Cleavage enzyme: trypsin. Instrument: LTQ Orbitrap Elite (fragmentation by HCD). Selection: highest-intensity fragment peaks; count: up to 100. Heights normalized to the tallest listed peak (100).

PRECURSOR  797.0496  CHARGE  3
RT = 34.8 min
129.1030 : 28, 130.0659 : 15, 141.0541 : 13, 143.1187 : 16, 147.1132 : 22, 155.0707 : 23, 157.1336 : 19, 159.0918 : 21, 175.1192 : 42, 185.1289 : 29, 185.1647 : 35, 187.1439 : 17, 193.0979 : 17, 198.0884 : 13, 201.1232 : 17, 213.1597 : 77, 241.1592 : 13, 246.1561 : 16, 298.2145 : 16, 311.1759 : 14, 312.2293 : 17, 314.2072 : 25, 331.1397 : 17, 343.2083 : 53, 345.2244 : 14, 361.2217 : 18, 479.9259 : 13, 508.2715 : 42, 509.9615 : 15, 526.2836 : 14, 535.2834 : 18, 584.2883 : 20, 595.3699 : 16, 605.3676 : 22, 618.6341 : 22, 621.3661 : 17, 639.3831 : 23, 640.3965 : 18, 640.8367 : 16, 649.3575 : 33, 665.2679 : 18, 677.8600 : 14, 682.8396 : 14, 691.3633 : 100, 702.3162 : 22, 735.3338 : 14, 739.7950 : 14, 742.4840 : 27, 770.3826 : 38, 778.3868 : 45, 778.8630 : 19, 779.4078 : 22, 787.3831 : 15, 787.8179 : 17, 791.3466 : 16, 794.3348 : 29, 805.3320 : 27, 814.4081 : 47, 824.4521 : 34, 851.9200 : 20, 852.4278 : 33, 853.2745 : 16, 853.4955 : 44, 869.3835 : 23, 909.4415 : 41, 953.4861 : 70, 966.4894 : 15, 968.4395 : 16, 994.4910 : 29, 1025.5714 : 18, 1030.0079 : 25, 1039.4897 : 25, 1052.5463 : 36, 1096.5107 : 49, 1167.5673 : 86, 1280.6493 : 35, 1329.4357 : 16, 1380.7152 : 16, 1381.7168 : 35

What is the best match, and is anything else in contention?
LGC[Carbamidomethyl]AGLDFNSGVESEPGIKDPAR, confident, 99%

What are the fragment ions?
175.1192 (y1 +R), 246.1561 (y2 +A), 343.2083 (y3 +P), 853.4955 (y8), 535.2834 (y10 2+ +SE), 677.8600 (y13 2+ +GVE), 778.3868 (y15 2+ +NS), 851.9200 (y16 2+ +F), 909.4415 (y17 2+ +D), 994.4910 (y19 2+ +GL), 1030.0079 (y20 2+ +A), 331.1397 (b3 +LGC[Carbamidomethyl]), 1052.5463 (y10-NH3), 526.2836 (y10-H2O 2+), 1280.6493 (y12-NH3), 640.8367 (y12-NH3 2+), 143.1187 (a2), 852.4278 (y16 2+ isotope)

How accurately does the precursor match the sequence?
Error -4.6 ppm vs. calculated m/z 797.0533.

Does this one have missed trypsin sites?
Missed after K19; count 1.